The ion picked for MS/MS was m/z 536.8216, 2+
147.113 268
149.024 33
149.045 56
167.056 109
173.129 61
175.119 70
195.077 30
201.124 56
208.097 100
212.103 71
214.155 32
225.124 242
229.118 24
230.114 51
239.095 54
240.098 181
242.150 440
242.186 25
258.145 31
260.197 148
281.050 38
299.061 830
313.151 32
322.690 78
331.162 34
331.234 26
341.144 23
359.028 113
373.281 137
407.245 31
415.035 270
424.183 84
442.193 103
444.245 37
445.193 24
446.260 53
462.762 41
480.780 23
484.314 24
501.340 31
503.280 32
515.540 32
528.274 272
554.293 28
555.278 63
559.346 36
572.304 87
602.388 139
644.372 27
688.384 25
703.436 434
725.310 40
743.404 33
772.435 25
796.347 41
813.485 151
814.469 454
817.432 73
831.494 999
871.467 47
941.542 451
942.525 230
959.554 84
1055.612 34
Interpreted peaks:
mz,ion
831.49,y7
814.47,y7-NH3
941.54,y8-H2O
242.15,b2
703.44,y6
147.11,y1
225.12,b2-NH3
942.53,y8-NH3
813.49,y7-H2O
260.20,y2
602.39,y5
373.28,y3
572.30,b5
959.55,y8
212.10,int(QT-H2O)
555.28,b5-NH3
230.11,int(QT)
444.25,int(TTQL)
331.16,int(QTT)
313.15,int(QTT-H2O)
214.16,a2
407.25,y7-H2O++
501.34,y4
554.29,b5-H2O
242.19,y2-H2O
484.31,y4-NH3
Peptide matches:
  LQQTTQLIK	confident, 99%
Modified residues: none
Monoisotopic mass: 1071.6288 Da
Error: -0.2 ppm
Backbone bonds with an ion: 8 of 8
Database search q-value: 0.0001
From protein: Gamma-taxilin (Txlng, Q8BHN1)
Residues: 308-316
Organism: Mus musculus
Precursor neutral mass: 1071.629 Da
Order not shown by the fragments: none

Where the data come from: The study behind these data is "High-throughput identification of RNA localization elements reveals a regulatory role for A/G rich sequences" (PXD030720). The sample originates from Mus musculus. Conditions of this sample: material: RNA pull-down eluate from differentiated neuronal cell lysate; extract: desthiobiotinylated RNA affinity purification. Proteins were proteolysed with trypsin. Spectrometer: Q Exactive HF. Fragments with a clear isotope pattern were recalculated as singly charged ions.